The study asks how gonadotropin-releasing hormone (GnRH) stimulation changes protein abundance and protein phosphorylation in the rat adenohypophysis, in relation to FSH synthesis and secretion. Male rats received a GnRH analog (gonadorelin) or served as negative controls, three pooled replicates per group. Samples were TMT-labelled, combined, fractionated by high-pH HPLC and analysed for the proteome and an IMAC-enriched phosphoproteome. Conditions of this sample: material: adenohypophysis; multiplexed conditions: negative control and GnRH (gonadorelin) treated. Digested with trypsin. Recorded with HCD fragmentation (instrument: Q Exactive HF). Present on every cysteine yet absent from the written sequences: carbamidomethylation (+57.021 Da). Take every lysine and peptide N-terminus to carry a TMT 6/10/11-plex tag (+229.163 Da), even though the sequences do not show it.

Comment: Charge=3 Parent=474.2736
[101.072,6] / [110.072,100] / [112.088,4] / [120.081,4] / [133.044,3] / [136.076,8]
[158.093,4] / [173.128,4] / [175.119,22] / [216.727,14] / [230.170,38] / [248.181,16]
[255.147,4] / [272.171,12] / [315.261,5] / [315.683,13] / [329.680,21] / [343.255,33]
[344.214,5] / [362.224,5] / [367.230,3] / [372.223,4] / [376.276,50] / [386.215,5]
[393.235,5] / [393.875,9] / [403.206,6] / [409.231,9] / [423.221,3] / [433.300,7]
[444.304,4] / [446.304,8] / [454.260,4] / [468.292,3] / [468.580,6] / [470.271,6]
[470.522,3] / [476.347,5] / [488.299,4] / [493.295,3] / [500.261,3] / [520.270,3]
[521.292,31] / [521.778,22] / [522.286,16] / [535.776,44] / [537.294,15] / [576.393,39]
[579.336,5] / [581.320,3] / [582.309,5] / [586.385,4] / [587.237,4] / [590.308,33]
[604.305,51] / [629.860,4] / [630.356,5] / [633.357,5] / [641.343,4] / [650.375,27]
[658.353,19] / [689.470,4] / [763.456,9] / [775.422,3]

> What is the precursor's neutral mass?
In daltons, 1419.799, from (m/z − 1.00728) × 3.

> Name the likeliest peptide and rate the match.
YQHLLQHPR, 99%

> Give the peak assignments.
ion	m/z
imm(Q)	101.072
imm(H)	110.072
imm(R-NH3)	112.088
imm(Y)	136.076
y1-NH3+	158.093
y1+	175.119
tag ion	230.170
y2-NH3+	255.147
y2+	272.171
b3++	329.680
b1+	393.235
y3+	409.231
a2+	493.295
b2+	521.292
y4+	537.294
a3+	630.356
y5+	650.375
b3+	658.353
y6+	763.456

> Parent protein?
Phosphatidylinositol glycan anchor biosynthesis, class O (Pigo, A0ABK0LN10), residues 438 to 446 (not unique: other genes encoding it, 1).

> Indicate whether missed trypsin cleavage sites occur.
None present.